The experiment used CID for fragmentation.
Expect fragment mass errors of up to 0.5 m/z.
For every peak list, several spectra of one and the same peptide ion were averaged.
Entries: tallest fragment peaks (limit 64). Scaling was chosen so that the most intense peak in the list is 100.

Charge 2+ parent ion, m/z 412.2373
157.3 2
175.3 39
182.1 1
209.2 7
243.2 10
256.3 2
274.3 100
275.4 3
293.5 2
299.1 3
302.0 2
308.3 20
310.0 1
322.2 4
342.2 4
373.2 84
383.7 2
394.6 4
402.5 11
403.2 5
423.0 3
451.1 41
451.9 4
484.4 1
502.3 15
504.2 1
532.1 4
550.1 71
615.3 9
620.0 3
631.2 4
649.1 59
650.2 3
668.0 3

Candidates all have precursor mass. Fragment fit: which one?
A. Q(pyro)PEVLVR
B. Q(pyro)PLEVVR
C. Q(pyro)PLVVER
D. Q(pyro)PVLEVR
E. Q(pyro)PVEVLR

Q(pyro)PLEVVR, labeled B.

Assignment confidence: 99%
Assignments:
ion	m/z
y1	175.3
b2	209.2
y2-H2O	256.3
y2	274.3
y5^2	308.3
b3	322.2
y3	373.2
precursor-H2O^2	403.2
b4	451.1
y4	502.3
b5	550.1
y5	615.3
b6-H2O	631.2
b6	649.1
b6+i	650.2